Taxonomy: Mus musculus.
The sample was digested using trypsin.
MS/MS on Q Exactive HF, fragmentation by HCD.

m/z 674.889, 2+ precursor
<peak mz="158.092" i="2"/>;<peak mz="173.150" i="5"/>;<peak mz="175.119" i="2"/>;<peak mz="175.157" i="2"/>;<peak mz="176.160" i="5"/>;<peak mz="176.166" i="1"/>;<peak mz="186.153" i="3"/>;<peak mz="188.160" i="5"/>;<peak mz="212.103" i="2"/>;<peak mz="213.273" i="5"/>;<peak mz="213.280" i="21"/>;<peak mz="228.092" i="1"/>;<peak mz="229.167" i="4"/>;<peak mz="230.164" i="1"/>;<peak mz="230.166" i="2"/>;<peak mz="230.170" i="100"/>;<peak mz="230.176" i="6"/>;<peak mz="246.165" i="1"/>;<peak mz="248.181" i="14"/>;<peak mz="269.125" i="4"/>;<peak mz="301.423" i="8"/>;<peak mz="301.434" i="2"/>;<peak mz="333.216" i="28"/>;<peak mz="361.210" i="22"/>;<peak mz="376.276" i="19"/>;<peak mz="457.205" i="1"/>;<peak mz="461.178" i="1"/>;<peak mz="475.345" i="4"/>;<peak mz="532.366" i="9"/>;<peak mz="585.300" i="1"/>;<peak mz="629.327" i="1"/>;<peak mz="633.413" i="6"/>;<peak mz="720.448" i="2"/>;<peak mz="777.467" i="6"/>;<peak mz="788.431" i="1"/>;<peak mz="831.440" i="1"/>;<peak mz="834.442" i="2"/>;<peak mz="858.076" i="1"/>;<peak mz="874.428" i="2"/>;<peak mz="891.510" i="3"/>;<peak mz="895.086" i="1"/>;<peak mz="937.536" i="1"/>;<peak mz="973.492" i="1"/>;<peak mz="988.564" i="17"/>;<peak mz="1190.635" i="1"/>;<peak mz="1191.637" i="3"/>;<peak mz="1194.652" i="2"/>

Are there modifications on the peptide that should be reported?
Yes. Mods: a TMT 6/10/11-plex tag on the N-terminus and a TMT 6/10/11-plex tag on K9.

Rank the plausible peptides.
(tmt)-MPNGSTGVK(tmt) [confident, 99%]

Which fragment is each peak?
230.170 cleaved tag | 269.125 PNG internal | 333.216 a1 | 361.210 b1 | 376.276 y1 | 457.205 PNGST internal | 475.345 y2 | 532.366 y3 | 629.327 b4 | 633.413 y4 | 720.448 y5 | 777.467 y6 | 874.428 b7 | 891.510 y7 | 973.492 b8 | 988.564 y8